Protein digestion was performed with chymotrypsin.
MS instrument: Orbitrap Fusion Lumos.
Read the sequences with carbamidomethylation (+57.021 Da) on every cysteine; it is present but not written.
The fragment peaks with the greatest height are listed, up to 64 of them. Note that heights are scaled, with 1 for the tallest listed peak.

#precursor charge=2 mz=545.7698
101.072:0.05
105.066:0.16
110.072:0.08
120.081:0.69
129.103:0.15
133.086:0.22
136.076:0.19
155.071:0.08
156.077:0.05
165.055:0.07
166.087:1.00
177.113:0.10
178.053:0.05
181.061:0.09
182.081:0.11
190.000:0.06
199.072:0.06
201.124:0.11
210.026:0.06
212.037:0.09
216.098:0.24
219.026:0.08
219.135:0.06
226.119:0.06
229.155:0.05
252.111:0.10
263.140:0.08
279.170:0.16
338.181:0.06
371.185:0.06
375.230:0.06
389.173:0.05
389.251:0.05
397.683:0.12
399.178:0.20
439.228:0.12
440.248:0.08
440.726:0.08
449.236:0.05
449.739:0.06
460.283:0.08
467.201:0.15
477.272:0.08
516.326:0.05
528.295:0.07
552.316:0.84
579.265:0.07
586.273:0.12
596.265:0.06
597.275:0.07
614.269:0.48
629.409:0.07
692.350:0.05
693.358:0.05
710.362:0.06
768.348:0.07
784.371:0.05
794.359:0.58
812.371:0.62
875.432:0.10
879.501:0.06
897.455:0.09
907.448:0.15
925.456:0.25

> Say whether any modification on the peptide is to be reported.
No, none to report.

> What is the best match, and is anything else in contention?
SQGGHFPTIF
Confidence in the match: firm

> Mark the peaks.
101.072 Imm-Q, 110.072 Imm-H, 120.081 Imm-F, 166.087 y1, 199.072 b2-17, 216.098 b2, 252.111 internal GGH, 279.170 y2, 397.683 b8-18^2, 399.178 internal GGHF, 467.201 b5, 477.272 y4, 586.273 a6, 596.265 b6-18, 614.269 b6, 784.371 a8, 794.359 b8-18, 812.371 b8, 897.455 a9, 907.448 b9-18, 925.456 b9

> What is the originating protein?
Ciliary microtubule inner protein 2C (CIMIP2C, A6NJV1), residues 65 to 74.